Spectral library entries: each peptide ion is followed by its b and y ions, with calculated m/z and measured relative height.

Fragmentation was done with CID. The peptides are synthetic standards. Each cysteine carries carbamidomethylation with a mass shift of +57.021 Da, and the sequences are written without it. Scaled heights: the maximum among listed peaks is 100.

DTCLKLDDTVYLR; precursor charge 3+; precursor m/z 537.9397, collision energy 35
175.119(2) = y1
217.082(8) = b2
226.137(2) = y3++
275.671(4) = y4++
288.203(8) = y2
309.649(1) = b5++
326.195(4) = y5++
366.191(1) = b6++
377.113(4) = b3
383.708(2) = y6++
423.705(4) = b7++
441.222(1) = y7++
451.266(100) = y3
481.218(6) = b8++
490.197(7) = b4
497.764(3) = y8++
550.335(28) = y4
561.811(12) = y9++
581.276(19) = b10++
618.353(35) = y10++
651.382(7) = y5
662.808(5) = b11++
698.369(46) = y11++
719.350(3) = b12++
731.376(3) = b6
766.409(5) = y6
846.403(6) = b7
881.436(1) = y7
961.430(4) = b8
994.520(1) = y8
1062.477(9) = b9
1122.615(1) = y9
1161.546(1) = b10
1324.609(1) = b11

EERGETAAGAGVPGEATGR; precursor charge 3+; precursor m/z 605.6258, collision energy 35
232.140(1) = y2
259.092(1) = b2
267.138(1) = y5++
333.188(1) = y3
344.175(20) = y7++
351.656(1) = b6++
387.175(1) = b7++
393.709(1) = y8++
404.225(1) = y4
415.194(1) = b3
422.220(1) = y9++
422.693(1) = b8++
451.204(1) = b9++
457.738(1) = y10++
486.723(7) = b10++
515.233(9) = b11++
521.767(1) = y12++
533.268(1) = y5
557.286(1) = y13++
564.768(100) = b12++
590.289(3) = y6
641.805(1) = b14++
672.331(1) = y15++
687.342(64) = y7
702.305(1) = b6
706.326(2) = b15++
741.845(1) = b16++
773.342(1) = b7
778.892(1) = y17++
786.410(2) = y8
792.368(1) = b17++
820.879(1) = b18++
843.414(5) = y18++
843.432(5) = y9
844.380(2) = b8
901.401(1) = b9
914.469(1) = y10
971.490(1) = y11
972.438(1) = b10
1029.460(3) = b11
1042.528(1) = y12
1128.528(7) = b12
1214.612(1) = y14

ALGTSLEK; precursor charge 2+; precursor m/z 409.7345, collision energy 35
147.113(1) = y1
185.128(24) = b2
242.150(1) = b3
276.155(1) = y2
317.674(1) = y6++
343.198(1) = b4
374.216(4) = y7++
389.239(1) = y3
430.230(1) = b5
476.271(2) = y4
543.314(1) = b6
577.319(2) = y5
634.341(100) = y6
672.356(1) = b7
747.425(1) = y7

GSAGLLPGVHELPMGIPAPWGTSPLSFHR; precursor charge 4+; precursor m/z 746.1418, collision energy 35
273.119(1) = b4
312.178(1) = y2
330.185(1) = y5++
378.711(1) = y6++
386.203(4) = b5
396.537(1) = y10+++
422.227(1) = y7++
428.888(1) = y11+++
445.248(1) = b10++
459.246(1) = y3
472.751(1) = y8++
484.918(1) = y13+++
499.287(7) = b6
501.262(1) = y9++
509.769(4) = b11++
541.619(1) = y15+++
546.278(1) = y4
566.311(8) = b12++
585.300(1) = y16+++
594.301(1) = y10++
596.340(1) = b7
614.838(2) = b13++
617.651(22) = y17+++
642.828(6) = y11++
653.362(1) = b8
655.345(1) = y18+++
659.362(1) = y5
678.346(1) = y12++
680.358(3) = b14++
698.359(1) = y19+++
708.869(4) = b15++
726.873(40) = y13++
752.430(1) = b9
756.415(4) = y6
765.411(13) = b16++
777.069(1) = y21+++
783.415(2) = y14++
796.076(3) = y22+++
811.926(9) = y15++
828.427(100) = y23+++
843.447(1) = y7
849.456(1) = b18++
866.121(68) = y24+++
889.489(1) = b10
897.982(1) = b19++
903.816(15) = y25+++
922.823(46) = y26+++
925.972(30) = y17++
936.483(1) = b28+++
944.495(1) = y8
946.502(14) = y27+++
975.513(1) = y28+++
982.514(1) = y18++
1001.516(1) = y9
1018.532(2) = b11
1019.533(1) = b21++
1047.036(1) = y19++
1070.056(1) = b22++
1113.572(1) = b23++
1131.616(7) = b12
1187.596(1) = y10
1193.610(1) = y22++
1242.136(1) = y23++
1284.648(1) = y11
1335.691(1) = b27++
1355.686(1) = y12
1416.730(1) = b15
1452.738(1) = y13
1529.814(1) = b16